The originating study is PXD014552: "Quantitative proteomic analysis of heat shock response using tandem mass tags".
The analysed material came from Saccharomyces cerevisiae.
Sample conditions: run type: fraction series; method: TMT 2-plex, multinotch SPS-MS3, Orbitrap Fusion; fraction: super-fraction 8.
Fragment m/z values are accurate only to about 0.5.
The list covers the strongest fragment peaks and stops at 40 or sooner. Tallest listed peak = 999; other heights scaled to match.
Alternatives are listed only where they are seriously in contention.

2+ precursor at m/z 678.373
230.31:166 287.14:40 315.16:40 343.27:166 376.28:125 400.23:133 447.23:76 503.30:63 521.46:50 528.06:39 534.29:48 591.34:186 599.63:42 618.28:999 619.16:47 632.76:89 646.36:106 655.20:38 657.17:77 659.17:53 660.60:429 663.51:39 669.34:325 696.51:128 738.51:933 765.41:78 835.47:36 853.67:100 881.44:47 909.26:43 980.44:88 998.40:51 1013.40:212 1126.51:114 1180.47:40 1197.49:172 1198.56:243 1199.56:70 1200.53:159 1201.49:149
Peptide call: (+229.16)-LC(+57.02)DFGSAK(+229.16), 60%; (+229.16)-IC(+57.02)DFGSAK(+229.16), 40%
Identified fragments for the first candidate:
* 618.28 = b3
* 738.51 = y5
* 669.34 = p-H2O^2
* 1013.40 = y7
* 591.34 = y4
* 343.27 = b1
* 376.28 = y1
* 980.44 = b7
* 765.41 = b4
* 447.23 = y2
* 503.30 = b2
* 534.29 = y3
* 619.16 = b3 13C
* 881.44 = a6
* 315.16 = a1
* 287.14 = y4-H2O^2
* 835.47 = y6-H2O